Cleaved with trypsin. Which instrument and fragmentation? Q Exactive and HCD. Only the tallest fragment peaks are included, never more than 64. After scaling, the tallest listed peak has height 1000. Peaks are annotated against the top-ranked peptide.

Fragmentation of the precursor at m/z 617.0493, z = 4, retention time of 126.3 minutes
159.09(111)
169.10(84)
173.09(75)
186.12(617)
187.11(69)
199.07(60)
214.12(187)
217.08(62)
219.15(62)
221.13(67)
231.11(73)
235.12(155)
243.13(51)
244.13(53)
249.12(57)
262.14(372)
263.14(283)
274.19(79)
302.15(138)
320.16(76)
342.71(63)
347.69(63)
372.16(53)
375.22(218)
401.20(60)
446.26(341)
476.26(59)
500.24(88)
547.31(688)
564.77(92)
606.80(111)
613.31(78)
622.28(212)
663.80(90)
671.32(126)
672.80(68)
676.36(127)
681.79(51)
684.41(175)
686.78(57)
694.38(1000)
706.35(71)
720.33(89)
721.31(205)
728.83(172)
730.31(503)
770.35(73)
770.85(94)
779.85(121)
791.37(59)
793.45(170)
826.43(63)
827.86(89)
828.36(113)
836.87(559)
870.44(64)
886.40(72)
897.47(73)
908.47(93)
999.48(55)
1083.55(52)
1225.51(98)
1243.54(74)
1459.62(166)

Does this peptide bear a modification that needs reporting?
No, nothing to report.

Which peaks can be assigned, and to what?
262.14: y2 | 375.22: y3 | 446.26: y4 | 547.31: y5 | 694.38: y6 | 347.69: y6^2+ | 793.45: y7 | 908.47: y8 | 214.12: b2 | 826.43: b8 | 897.47: b9 | 1083.55: b10 | 606.80: b11^2+ | 671.32: b12^2+ | 728.83: b13^2+ | 836.87: b15^2+ | 886.40: b16^2+ | 244.13: y2-H2O | 676.36: y6-H2O | 770.35: b14-H2O^2+ | 770.85: b14-NH3^2+ | 827.86: b15-H2O^2+ | 828.36: b15-NH3^2+ | 186.12: a2 | 173.09: int. TA | 199.07: int. DT-H2O | 217.08: int. DT | 221.13: int. FT-CO | 231.11: int. FT-H2O | 235.12: int. PH | 249.12: int. FT | 302.15: int. FTA-H2O | 320.16: int. FTA | 401.20: int. TAID | 476.26: int. PHGAI | 159.09: W immonium

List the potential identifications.
1. NVPHGAIHAWEEDTDVFTAIDK - very strong

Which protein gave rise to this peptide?
Ribosome hibernation promoting factor (hpf, O67537), residues 93 to 114.